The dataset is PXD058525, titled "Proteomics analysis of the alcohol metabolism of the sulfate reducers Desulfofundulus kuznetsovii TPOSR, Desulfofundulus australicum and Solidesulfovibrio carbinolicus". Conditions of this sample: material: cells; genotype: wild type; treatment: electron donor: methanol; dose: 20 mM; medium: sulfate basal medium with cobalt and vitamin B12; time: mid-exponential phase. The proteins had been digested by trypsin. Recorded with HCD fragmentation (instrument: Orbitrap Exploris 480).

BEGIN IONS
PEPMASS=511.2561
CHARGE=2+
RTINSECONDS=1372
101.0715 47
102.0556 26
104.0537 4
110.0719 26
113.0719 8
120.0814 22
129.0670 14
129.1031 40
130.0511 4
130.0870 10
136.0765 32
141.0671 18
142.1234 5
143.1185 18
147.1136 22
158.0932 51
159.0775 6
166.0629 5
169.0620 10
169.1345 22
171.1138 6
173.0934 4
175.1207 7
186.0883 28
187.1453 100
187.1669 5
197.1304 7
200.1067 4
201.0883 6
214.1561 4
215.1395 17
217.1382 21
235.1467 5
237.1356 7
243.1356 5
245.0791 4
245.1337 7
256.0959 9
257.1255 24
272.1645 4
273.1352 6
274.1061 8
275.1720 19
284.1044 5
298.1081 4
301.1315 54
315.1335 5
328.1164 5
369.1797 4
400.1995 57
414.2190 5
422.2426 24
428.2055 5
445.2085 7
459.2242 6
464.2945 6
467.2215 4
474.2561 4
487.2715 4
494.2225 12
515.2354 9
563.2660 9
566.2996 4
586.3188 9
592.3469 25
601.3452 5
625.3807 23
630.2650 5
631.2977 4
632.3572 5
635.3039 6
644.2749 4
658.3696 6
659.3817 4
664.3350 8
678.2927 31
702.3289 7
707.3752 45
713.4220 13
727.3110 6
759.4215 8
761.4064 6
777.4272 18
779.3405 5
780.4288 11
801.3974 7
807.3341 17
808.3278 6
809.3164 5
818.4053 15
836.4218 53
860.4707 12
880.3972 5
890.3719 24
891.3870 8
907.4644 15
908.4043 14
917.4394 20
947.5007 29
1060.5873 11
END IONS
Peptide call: NAEDGLFGAK (confidence 99%)
Modifications: none
Monoisotopic mass: 1020.4876 Da
Explained intensity: 29%
Bond coverage: 7 of 9
Source protein: Peptidase M16 (C3Y92_12385, A0A4P6HLB9)
Location: 366-375
Residues whose order the peaks leave open: G5-L6, G8-A9
Explained peaks: immonium E 102.0556, immonium F 120.0814, y1-H2O 129.1031, y1-NH3 130.0870, y1 147.1136, a2 158.0932, b2-NH3 169.0620, b2 186.0883, y3 275.1720, b3-NH3 298.1081, b3 315.1335, y4 422.2426, y6 592.3469, y7 707.3752, y8-H2O 818.4053, y8 836.4218, y9 907.4644
Another precursor seems to contribute: TLGAQISTTGHFAVK/3 at m/z 510.95, with b2 215.1395, b3 272.1645, y5 601.3452, y6 658.3696, y7 759.4215, y8 860.4707, y9 947.5007, y10 1060.5873